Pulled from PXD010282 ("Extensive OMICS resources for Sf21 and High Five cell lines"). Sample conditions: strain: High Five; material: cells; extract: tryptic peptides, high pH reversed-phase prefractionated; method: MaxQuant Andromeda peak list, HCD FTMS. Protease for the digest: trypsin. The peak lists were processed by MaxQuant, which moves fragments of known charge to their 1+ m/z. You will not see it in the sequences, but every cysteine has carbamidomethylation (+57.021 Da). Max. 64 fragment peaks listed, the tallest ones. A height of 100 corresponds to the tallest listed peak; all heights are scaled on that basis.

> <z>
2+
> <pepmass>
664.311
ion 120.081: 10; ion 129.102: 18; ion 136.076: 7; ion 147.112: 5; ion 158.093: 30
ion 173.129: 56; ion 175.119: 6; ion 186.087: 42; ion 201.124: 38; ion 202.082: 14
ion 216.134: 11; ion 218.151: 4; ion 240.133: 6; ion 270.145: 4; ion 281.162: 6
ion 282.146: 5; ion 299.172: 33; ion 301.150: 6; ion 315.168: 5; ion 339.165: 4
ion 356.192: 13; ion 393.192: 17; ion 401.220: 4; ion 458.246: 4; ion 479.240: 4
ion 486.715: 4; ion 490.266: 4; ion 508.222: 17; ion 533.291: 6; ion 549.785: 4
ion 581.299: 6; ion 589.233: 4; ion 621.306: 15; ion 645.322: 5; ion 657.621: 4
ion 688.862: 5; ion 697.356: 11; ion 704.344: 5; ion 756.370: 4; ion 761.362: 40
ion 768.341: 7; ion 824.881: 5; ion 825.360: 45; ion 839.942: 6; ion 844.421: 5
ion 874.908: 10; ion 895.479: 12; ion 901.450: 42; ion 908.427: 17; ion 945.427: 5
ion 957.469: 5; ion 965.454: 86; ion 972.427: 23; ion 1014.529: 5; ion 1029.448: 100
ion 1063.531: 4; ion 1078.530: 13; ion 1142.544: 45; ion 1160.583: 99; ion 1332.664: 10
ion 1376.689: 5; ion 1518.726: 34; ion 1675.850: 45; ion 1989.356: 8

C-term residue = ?
Arginine, i.e. R.

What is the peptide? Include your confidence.
NALGFGM[Oxidation]IDAM[Oxidation]R
Confidence in the match: confident

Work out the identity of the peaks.
175.119,y1
393.192,y3
508.222,y4
621.306,y5
768.341,y6
825.360,y7
972.427,y8
486.715,y8++
1029.448,y9
1142.544,y10
186.087,b2
299.172,b3
356.192,b4
704.344,y6-CH4SO
761.362,y7-CH4SO
908.427,y8-CH4SO
965.454,y9-CH4SO
1078.530,y10-CH4SO
281.162,b3-H2O
282.146,b3-NH3
339.165,b4-NH3
158.093,a2
120.081,imm(F)